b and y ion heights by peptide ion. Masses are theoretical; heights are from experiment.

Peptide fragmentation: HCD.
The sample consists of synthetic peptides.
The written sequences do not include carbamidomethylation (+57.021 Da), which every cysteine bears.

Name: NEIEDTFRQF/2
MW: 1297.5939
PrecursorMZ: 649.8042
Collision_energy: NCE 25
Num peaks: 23
166.0863 4 y1
244.0928 100 b2
294.1448 5 y2
357.1768 44 b3
407.1981 1 y6++
450.2459 10 y3
471.7194 1 y7++
486.2195 6 b4
503.2354 2 b8++
528.2615 6 y8++
567.2647 3 b9++
592.7828 1 y9++
597.3143 13 y4
601.2464 2 b5
698.3621 15 y5
702.2941 2 b6
813.3890 33 y6
849.3625 1 b7
942.4316 75 y7
1005.4636 7 b8
1055.5156 51 y8
1133.5222 1 b9
1184.5582 1 y9

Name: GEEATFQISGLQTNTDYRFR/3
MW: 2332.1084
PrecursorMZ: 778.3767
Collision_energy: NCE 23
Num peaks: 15
187.0713 36 b2
316.1139 21 b3
387.1510 17 b4
488.1987 19 b5
635.2672 6 b6
685.8442 39 y11++
729.3602 82 y12++
756.3787 12 y5
785.9023 63 y13++
849.9315 89 y14++
876.4098 7 b8
923.4658 100 y15++
973.9896 97 y16++
1009.5081 60 y17++
1074.0294 34 y18++

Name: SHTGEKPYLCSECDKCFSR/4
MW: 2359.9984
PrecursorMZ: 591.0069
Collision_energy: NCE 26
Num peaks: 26
175.1190 3 y1
225.0982 43 b2
262.1510 3 y2
326.1459 8 b3
349.1761 6 y5++
409.2194 4 y3
450.7141 2 b8++
463.8750 2 b12+++
486.7049 4 y7++
507.2562 3 b9++
512.2100 5 b5
569.2501 26 y4
574.5742 19 y13+++
594.7422 4 y9++
617.2725 4 y14+++
640.3049 5 b6
674.7576 14 y10++
679.2939 24 y16+++
695.3088 3 b12++
712.9764 100 y17+++
731.2996 13 y11++
737.3577 2 b7
812.3719 4 y6
812.8313 7 y12++
832.8376 2 b14++
861.3577 24 y13++

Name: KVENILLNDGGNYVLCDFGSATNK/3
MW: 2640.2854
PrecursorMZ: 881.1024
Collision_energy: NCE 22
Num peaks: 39
147.1128 7 y1
261.1557 10 y2
357.2133 3 b3
362.2034 14 y3
433.2405 12 y4
471.2562 3 b4
500.2137 18 y9++
520.2725 11 y5
556.7557 34 y10++
577.2940 29 y6
584.3402 15 b5
606.2899 14 y11++
634.3357 24 b12++
687.8215 7 y12++
697.4243 20 b6
715.8674 93 b13++
724.3624 19 y7
744.8430 4 y13++
765.4016 46 b14++
810.5084 18 b7
821.9436 11 b15++
839.3893 32 y8
901.9589 5 b16++
916.3994 14 y17++
924.5513 6 b8
959.4724 7 b17++
972.9415 8 y18++
999.4200 69 y9
1029.4835 6 y19++
1039.5782 6 b9
1061.5173 5 b19++
1112.5040 100 y10
1153.6212 6 b11
1211.5725 33 y11
1267.6641 14 b12
1374.6359 5 y12
1430.7274 12 b13
1529.7958 11 b14
1642.8799 4 b15

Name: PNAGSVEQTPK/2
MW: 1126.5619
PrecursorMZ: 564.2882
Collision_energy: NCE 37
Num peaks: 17
147.1128 35 y1
212.1030 100 b2
244.1656 86 y2
283.1401 23 b3
340.1616 6 b4
345.2133 26 y3
427.1936 5 b5
473.2718 14 y4
526.2620 4 b6
602.3144 22 y5
655.3046 7 b7
701.3828 16 y6
783.3632 3 b8
788.4149 17 y7
845.4363 35 y8
916.4734 37 y9
1030.5164 36 y10

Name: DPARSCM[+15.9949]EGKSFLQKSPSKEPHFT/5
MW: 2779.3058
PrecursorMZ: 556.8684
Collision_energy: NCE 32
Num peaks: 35
120.0655 75 y1
213.0870 39 b2
220.6162 10 b4++
264.1323 6 b5++
267.1339 70 y2
284.1241 7 b3
344.1476 10 b6++
379.6952 3 y6++
386.5365 3 y10+++
404.1928 32 y3
417.6653 8 b7++
423.2112 6 y7++
440.2252 6 b4
466.9174 4 y12+++
471.7376 51 y8++
482.1866 4 b8++
499.2271 6 b13+++
501.2456 100 y4
515.2536 39 y9++
515.9402 10 y13+++
527.2573 15 b5
544.9509 5 y14+++
579.3011 30 y10++
606.6563 9 y16+++
630.2882 20 y5
643.3304 66 y11++
649.6705 12 y17+++
687.2879 14 b6
691.7950 13 b12++
699.8724 10 y12++
758.3832 13 y6
816.9227 9 y14++
845.4152 10 y7
942.4680 21 y8
1029.5000 7 y9

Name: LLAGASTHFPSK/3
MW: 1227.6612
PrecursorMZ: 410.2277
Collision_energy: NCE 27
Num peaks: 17
147.1128 17 y1
227.1754 19 b2
234.1448 3 y2
308.1661 4 y5++
331.1976 20 y3
358.6899 5 y6++
402.2060 14 y7++
437.7245 13 y8++
466.2352 37 y9++
478.2660 12 y4
501.7538 100 y10++
558.2958 26 y11++
615.3250 6 y5
716.3726 5 y6
803.4046 10 y7
874.4418 4 y8
931.4632 7 y9

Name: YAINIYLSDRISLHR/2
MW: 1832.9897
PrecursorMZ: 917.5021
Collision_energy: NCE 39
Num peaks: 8
175.1190 100 y1
235.1077 66 b2
312.1779 5 y2
348.1918 18 b3
462.2347 28 b4
512.2939 7 y4
625.3780 18 y5
781.4791 9 y6